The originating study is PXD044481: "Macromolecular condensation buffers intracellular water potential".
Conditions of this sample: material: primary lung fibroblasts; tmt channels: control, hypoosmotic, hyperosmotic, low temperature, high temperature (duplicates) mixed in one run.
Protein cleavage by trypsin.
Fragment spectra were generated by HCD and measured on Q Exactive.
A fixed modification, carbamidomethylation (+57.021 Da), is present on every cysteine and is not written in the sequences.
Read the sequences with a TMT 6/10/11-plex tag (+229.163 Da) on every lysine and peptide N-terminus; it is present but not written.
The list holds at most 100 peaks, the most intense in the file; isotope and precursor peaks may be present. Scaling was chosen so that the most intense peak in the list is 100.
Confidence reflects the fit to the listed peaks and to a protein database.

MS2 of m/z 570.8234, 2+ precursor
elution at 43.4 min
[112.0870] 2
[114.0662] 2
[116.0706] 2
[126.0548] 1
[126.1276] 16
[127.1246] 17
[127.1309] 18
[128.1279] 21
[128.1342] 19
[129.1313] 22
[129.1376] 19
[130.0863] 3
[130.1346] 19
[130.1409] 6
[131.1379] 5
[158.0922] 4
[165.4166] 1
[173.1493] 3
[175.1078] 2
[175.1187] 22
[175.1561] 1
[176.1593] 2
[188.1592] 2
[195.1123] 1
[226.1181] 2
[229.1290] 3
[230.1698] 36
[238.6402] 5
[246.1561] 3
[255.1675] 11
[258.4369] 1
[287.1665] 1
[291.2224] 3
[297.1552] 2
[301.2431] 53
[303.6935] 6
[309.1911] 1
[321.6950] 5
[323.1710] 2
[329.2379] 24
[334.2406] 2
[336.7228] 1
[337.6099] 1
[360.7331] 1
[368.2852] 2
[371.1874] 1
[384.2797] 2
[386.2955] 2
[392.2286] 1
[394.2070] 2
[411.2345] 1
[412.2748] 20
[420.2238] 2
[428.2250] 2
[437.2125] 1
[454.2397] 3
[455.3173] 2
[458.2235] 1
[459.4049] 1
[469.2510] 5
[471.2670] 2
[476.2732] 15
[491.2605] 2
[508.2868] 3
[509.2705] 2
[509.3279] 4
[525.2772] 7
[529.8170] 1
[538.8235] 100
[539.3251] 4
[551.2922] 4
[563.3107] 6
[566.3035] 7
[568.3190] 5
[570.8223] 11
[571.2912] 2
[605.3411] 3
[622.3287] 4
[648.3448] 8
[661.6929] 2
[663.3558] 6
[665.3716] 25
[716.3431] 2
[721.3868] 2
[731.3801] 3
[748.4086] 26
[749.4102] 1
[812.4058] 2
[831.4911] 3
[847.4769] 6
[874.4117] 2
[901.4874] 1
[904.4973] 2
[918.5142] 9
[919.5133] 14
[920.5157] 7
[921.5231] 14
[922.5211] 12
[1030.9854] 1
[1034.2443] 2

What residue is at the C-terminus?
R (arginine).

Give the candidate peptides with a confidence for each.
VM(ox)PPPQAR, high

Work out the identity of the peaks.
175.12 [y1 +R] | 246.16 [y2 +A] | 471.27 [y4 +PQ] | 568.32 [y5 +P] | 665.37 [y6 +P] | 812.41 [y7 +M(ox)] | 329.24 [b1 +V] | 476.27 [b2 +M(ox)] | 158.09 [y1-17] | 229.13 [y2-17] | 454.24 [y4-17] | 551.29 [y5-17] | 648.34 [y6-17] | 748.41 [y7-64] | 412.27 [b2-64] | 509.33 [b3-64] | 831.49 [b6-64] | 301.24 [a1] | 538.82 [precursor-64^2] | 570.82 [precursor^2] | 297.16 [internal PQA] | 323.17 [internal PPQ] | 394.21 [internal PPQA] | 420.22 [internal PPPQ] | 491.26 [internal PPPQA] | 112.09 [Imm-R-17] | 230.17 [cleaved tag] | 126.13 [tag reporter] | 127.12 [tag reporter] | 127.13 [tag reporter] | 128.13 [tag reporter] | 128.13 [tag reporter] | 129.13 [tag reporter] | 129.14 [tag reporter] | 130.13 [tag reporter] | 130.14 [tag reporter] | 131.14 [tag reporter] | 539.33 [precursor-64^2 M+1] | 749.41 [y7-64 M+1]

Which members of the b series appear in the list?
b1 and b2.

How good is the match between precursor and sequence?
Theory gives m/z 570.8235; the error is then -0.1 ppm.

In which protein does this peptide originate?
NADH dehydrogenase (Ubiquinone) flavoprotein 3 (Ndufv3, Q91WP8), residues 128 to 135.

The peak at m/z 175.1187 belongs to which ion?
The signal at m/z 175.1187 corresponds to y1, namely the last residue (R), charge 1+.